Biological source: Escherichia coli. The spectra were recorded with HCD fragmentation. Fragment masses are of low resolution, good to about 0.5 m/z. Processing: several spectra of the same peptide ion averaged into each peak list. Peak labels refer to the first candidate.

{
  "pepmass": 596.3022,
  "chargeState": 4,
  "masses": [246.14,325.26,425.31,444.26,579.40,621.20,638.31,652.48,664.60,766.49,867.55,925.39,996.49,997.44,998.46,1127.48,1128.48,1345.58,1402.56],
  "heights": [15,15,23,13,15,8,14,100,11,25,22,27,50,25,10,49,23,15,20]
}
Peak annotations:
652.48  y6
766.49  y7 +N
867.55  y8 +T
925.39  b9
996.49  b10 +A
1127.48  b11 +M
1345.58  b13 +FA
1402.56  b14 +G
425.31  y4-NH3
664.60  b13-H2O++
246.14  y2 or b3
997.44  b10 13C
1128.48  b11 13C
What it could be: {"ASSIEHDGQAMFAGLTNPLPVAR": 0.90}
PTMs: none
Explained intensity: 84%
Bond coverage: 8 of 22
Protein match: Bifunctional protein TrpGD (trpGD, P00904)
Location: 109-131
Protein's organism: Escherichia coli
Stretches of unproven order: A1-Q9, F12-A13, P18-R23